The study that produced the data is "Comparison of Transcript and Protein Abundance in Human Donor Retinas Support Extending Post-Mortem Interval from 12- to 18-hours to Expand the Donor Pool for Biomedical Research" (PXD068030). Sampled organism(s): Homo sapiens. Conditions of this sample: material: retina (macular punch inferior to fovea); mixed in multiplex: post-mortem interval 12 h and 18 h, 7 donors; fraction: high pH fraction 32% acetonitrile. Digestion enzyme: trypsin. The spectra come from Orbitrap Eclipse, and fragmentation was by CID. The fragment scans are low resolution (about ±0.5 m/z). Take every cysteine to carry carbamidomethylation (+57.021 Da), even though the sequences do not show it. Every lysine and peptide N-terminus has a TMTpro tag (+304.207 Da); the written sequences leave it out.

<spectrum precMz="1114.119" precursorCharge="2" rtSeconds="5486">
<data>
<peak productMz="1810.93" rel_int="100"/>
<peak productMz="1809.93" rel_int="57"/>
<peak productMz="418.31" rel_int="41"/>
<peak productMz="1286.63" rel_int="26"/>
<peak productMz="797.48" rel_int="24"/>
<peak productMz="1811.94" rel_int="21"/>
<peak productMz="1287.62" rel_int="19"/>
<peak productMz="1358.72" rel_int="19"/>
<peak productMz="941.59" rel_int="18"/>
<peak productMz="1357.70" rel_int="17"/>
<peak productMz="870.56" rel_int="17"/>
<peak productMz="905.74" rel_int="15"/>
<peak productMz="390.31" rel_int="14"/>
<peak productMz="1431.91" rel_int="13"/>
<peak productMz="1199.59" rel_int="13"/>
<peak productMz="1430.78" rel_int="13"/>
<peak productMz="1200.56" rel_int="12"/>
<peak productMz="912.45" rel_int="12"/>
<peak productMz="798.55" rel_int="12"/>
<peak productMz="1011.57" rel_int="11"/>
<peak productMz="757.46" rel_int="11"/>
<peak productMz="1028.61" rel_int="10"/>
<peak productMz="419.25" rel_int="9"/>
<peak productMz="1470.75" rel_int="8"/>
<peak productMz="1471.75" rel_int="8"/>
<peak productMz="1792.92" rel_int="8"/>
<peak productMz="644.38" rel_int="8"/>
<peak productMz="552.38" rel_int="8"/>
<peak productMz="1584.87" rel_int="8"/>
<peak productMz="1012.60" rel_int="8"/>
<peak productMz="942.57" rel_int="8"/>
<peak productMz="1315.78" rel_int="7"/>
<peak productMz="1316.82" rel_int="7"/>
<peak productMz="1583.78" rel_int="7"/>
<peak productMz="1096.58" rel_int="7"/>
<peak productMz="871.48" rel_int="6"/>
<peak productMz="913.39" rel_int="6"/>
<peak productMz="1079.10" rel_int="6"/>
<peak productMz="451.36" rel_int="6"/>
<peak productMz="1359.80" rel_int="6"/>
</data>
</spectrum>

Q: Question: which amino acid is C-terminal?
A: Lysine, K.

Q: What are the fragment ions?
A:
mz,ion
451.36,y1 +K
552.38,y2 +T
797.48,y4 +NM
912.45,y5 +D
1011.57,y6 +V
1199.59,y8 +GM
1286.63,y9 +S
1357.70,y10 +A
1470.75,y11 +L
1583.78,y12 +L
1809.93,y14 +PE
905.74,y14^2
418.31,b1 +I
644.38,b3 +PE
757.46,b4 +L
870.56,b5 +L
941.59,b6 +A
1028.61,b7 +S
1315.78,b10 +GMV
1430.78,b11 +D
1792.92,y14-NH3
390.31,a1
419.25,b1 13C
798.55,y4 13C
871.48,b5 13C
913.39,y5 13C
942.57,b6 13C
1012.60,y6 13C
1200.56,y8 13C
1287.62,y9 13C
1316.82,b10 13C
1431.91,b11 13C
1471.75,y11 13C
1584.87,y12 13C

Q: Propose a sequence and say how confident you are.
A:
1) IPELLASGMVDNMTK	99%

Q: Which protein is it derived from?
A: Leukocyte elastase inhibitor (SERPINB1, P30740), residues 144 to 158.

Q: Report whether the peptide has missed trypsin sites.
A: Missed sites: 0.

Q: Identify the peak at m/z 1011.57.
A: Peak at m/z 1011.57, assigned y6: the last 6 residues (VDNMTK), charge 1+.

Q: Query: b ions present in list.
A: b1, b3, b4, b5, b6, b7, b10 and b11.